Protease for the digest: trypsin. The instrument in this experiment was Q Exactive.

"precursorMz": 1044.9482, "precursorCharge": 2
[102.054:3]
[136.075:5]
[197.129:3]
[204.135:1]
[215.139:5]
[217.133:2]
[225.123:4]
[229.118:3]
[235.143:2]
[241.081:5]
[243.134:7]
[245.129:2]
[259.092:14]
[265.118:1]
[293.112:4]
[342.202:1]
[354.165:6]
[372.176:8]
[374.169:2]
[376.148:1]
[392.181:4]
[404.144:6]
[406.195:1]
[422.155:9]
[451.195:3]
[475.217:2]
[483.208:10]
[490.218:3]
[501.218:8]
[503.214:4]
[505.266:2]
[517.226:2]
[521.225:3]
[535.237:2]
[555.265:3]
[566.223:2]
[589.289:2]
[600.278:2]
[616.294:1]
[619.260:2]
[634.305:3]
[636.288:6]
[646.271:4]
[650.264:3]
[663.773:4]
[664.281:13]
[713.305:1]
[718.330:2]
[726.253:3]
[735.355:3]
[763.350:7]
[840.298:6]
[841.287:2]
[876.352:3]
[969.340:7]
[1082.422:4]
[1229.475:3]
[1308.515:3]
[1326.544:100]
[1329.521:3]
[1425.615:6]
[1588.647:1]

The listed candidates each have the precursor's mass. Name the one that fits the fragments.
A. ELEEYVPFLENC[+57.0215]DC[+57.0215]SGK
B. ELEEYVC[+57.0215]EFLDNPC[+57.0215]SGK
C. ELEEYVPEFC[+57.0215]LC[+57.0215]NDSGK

A fits best.

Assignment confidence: confident, 99%
Explained peaks: 204.14 [y2], 451.20 [y4], 566.22 [y5], 726.25 [y6], 840.30 [y7], 969.34 [y8], 1082.42 [y9], 1326.54 [y11], 663.77 [y11²⁺], 1425.62 [y12], 713.31 [y12²⁺], 243.13 [b2], 372.18 [b3], 501.22 [b4], 664.28 [b5], 763.35 [b6], 225.12 [b2-H2O], 354.17 [b3-H2O], 483.21 [b4-H2O], 646.27 [b5-H2O], 102.05 [a1], 215.14 [a2], 636.29 [a5], 735.36 [a6], 197.13 [int. VP], 217.13 [int. PF-CO], 241.08 [int. EE-H2O], 245.13 [int. PF], 259.09 [int. EE], 265.12 [int. EY-CO], 293.11 [int. EY], 374.17 [int. EYV-H2O], 392.18 [int. EYV], 404.14 [int. EEY-H2O], 422.16 [int. EEY], 521.23 [int. EEYV], 535.24 [int. LEEY], 136.08 [immonium Y]